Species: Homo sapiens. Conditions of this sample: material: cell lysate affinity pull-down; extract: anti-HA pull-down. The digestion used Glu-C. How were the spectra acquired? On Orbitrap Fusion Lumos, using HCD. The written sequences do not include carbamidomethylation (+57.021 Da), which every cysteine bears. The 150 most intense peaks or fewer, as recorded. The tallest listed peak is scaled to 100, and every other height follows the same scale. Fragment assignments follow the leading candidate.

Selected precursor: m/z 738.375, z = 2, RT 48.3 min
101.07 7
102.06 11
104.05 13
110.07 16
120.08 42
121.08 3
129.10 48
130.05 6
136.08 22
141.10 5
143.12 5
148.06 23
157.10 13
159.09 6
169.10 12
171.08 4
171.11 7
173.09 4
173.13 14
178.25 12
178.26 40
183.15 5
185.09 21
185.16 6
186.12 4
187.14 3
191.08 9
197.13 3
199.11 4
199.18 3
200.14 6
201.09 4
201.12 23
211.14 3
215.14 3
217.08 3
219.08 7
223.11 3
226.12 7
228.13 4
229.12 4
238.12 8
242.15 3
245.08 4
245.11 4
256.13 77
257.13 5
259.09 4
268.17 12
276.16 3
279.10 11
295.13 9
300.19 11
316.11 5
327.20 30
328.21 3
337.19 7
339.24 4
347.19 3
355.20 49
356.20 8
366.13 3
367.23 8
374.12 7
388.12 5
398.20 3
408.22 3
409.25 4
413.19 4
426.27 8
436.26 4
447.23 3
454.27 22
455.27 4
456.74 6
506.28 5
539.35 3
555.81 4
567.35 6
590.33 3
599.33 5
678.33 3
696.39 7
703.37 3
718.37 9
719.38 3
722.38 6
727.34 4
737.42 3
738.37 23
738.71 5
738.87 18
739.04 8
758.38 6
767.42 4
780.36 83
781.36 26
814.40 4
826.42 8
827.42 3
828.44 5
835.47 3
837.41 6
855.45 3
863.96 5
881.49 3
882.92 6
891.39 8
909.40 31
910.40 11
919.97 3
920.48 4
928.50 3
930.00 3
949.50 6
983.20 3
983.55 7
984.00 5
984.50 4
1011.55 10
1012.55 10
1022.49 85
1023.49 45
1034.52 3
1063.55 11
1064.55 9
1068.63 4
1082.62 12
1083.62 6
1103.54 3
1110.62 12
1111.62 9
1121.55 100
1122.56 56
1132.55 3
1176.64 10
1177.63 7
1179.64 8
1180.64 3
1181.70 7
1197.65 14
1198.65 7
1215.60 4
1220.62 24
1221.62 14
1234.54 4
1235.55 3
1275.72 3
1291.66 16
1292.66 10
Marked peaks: 148.06: y1 +E; 279.10: y2 +M; 366.13: y3 +S; 758.38: y7; 909.40: y8 +E(+21.98); 1022.49: y9 +L; 1121.55: y10 +V; 1220.62: y11 +V; 1291.66: y12 +A; 185.09: b2 +SP; 256.13: b3 +A; 355.20: b4 +V; 454.27: b5 +V; 567.35: b6 +L; 718.37: b7 +E(+21.98); 1011.55: b10 +PPV; 1110.62: b11 +V; 1197.65: b12 +S; 130.05: y1-H2O; 891.39: y8-H2O; 1103.54: y10-H2O; 238.12: b3-H2O; 337.19: b4-H2O; 436.26: b5-H2O; 1179.64: b12-H2O; 157.10: a2; 228.13: a3; 327.20: a4; 426.27: a5; 539.35: a6; 983.55: a10; 1082.62: a11; 141.10: internal-PA-CO; 143.12: internal-AV-CO; 169.10: internal-PA; 171.11: internal-AV; 191.08: internal-SM-CO; 197.13: internal-PV; 219.08: internal-SM; 268.17: internal-PAV; 367.23: internal-PAVV; 102.06: imm(E); 104.05: imm(M); 257.13: b3 isotope; 328.21: a4 isotope; 356.20: b4 isotope; 455.27: b5 isotope; 719.38: b7 isotope; 910.40: y8 isotope; 1012.55: b10 isotope; 1023.49: y9 isotope; 1083.62: a11 isotope; 1111.62: b11 isotope; 1122.56: y10 isotope; 1180.64: b12-H2O isotope; 1198.65: b12 isotope; 1221.62: y11 isotope; 1292.66: y12 isotope
Peptide call: SPAVVLEPPVVSME with a sodium ion in place of a proton (+21.982 Da) (unlocalised)
Match probability: 0.90
Runners-up: none
Protein: Protein SON (SON, P18583)